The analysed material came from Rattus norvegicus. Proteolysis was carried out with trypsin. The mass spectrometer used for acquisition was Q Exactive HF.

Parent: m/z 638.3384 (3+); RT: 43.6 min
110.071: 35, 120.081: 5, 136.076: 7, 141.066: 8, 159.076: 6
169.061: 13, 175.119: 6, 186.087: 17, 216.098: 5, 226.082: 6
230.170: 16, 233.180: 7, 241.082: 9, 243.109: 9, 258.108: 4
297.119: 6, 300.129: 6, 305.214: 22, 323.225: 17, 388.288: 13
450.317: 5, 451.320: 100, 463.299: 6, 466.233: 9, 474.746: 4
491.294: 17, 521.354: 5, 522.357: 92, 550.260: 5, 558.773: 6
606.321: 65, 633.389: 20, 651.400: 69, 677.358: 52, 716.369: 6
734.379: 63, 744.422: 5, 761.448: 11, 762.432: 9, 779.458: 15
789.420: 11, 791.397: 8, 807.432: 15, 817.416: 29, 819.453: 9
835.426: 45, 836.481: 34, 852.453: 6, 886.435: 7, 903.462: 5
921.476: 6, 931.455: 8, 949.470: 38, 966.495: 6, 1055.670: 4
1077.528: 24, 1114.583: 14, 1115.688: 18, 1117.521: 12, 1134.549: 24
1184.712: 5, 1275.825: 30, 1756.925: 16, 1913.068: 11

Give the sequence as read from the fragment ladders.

In neutral form, the 3+ precursor at m/z 638.3384 has a mass of 1911.993 Da.

In the y series, reading runs from the C-terminus and begins at water plus a proton (19.018):
y1 451.320: +432.302 = K(+304.21)
y2 522.357: +71.037 = A
y3 651.400: +129.043 = E
y4 779.458: +128.058 = Q
y5 836.481: +57.023 = G
Last y ion to MH+: 1076.52 = a stretch that the mass alone does not identify

In the b series, reading runs from the N-terminus and begins at a proton (1.007):
b1 491.294: +490.287 = W with the terminal +304.21
b2 606.321: +115.027 = D
b3 677.358: +71.037 = A
b4 734.379: +57.021 = G
b5 835.426: +101.047 = T
b6 949.470: +114.044 = N
b7 1077.528: +128.058 = Q
b8 1134.549: +57.021 = G

Calculated mass 1911.994 Da; matched peptide [TMTpro]-WDAGTNQGQEAK[TMTpro].

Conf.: confident
Matched peaks: internal GT-H2O (141.066), internal GT (159.076), internal QG (186.087), internal TN (216.098), internal NQ (243.109), internal QE (258.108), internal NQG (300.129), whole tag (305.214), y1 (451.320), a1 (463.299), b1 (491.294), y2 (522.357), b2 (606.321), y3-H2O (633.389), y3 (651.400), b3 (677.358), b4-H2O (716.369), b4 (734.379), y4-H2O (761.448), y4-NH3 (762.432), y4 (779.458), a5 (807.432), b5-H2O (817.416), y5-NH3 (819.453), b5 (835.426), y5 (836.481), a6 (921.476), b6-H2O (931.455), b6 (949.470), b7 (1077.528), b8-NH3 (1117.521), b8 (1134.549)